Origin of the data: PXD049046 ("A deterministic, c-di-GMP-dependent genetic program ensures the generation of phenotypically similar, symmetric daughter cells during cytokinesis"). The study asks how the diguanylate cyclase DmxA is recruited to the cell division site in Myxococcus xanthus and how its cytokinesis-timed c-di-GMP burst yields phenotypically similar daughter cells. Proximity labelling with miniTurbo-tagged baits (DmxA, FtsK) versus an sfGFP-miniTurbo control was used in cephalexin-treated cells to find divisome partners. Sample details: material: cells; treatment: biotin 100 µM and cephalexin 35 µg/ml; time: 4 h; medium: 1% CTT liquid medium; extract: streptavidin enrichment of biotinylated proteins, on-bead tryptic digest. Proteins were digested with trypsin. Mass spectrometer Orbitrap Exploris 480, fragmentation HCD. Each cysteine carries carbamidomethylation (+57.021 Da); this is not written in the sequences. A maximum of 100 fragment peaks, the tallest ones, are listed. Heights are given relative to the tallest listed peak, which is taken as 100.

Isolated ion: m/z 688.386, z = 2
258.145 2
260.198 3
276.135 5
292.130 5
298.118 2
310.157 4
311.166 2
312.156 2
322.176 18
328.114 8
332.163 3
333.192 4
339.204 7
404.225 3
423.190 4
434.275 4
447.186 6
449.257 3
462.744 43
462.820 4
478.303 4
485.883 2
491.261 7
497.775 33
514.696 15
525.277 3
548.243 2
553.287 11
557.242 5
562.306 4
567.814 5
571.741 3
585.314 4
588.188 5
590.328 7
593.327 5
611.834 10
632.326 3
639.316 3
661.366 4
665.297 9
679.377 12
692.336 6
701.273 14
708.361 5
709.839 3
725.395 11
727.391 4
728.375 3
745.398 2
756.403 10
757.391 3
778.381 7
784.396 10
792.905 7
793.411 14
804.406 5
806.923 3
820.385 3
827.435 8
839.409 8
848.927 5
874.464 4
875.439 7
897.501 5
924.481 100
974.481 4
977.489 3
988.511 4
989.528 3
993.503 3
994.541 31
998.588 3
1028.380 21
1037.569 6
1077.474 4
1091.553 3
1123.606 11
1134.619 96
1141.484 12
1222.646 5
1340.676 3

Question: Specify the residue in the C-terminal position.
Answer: K, lysine.

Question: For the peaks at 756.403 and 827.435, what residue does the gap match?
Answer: For a gap of 71.032, the match is alanine (A), with residue mass 71.037.

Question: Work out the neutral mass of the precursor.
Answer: Taking the proton mass 1.00728 off the m/z and then multiplying by 2 gives 1374.757 Da.

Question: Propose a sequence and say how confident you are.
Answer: {"QLPLPAYDFALK": 0.99}

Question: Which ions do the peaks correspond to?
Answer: 260.198 -> y2 | 322.176 -> b3-NH3 | 332.163 -> internal-PAY | 339.204 -> b3 | 434.275 -> b4-H2O | 447.186 -> internal-PAYD | 462.744 -> y8²⁺ | 478.303 -> y4 | 567.814 -> y10²⁺ | 593.327 -> y5 | 665.297 -> internal-PAYDFA | 679.377 -> prec-H2O²⁺ | 756.403 -> y6 | 827.435 -> y7 | 924.481 -> y8 | 1037.569 -> y9 | 1134.619 -> y10
Probable second peptide in the scan: M(ox)MGHDLPDDLYGAVVEPLGHVSAASR (4+, m/z 689.08): 404.225 -> y4 | 491.261 -> y5 | 588.188 -> b5 | 590.328 -> y6 | 701.273 -> b6 | 994.541 -> y10 | 1028.380 -> b9